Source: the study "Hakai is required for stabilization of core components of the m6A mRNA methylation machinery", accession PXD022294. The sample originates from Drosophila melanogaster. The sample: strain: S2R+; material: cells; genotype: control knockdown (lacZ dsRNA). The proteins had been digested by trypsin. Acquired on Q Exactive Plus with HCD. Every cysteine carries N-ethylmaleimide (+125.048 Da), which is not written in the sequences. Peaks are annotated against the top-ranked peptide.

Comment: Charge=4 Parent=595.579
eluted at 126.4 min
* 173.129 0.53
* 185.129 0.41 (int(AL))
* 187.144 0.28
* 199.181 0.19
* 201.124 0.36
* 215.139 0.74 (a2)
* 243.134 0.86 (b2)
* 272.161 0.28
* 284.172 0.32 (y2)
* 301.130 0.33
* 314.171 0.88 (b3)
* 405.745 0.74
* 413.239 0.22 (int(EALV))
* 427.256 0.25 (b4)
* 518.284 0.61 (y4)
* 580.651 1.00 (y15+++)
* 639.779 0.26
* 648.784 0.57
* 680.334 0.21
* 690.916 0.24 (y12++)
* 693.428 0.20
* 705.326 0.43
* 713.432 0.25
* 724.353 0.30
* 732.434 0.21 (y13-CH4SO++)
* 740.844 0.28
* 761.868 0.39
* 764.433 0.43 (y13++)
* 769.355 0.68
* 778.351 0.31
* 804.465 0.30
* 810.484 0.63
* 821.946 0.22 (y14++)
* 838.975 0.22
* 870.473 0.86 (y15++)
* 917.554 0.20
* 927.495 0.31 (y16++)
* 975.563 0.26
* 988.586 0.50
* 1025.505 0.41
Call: IEALVNPDM[+15.9949]NGIRPVLIPHHK 0.99
PTMs: oxidation on M9
Chemical formula: C106H175N31O29S
Explained intensity: 45%
Bonds covered: 10 of 20
From protein: LD21067p (PAPLA1, Q9VLS7)
Protein positions: 1806-1826
Organism: Drosophila melanogaster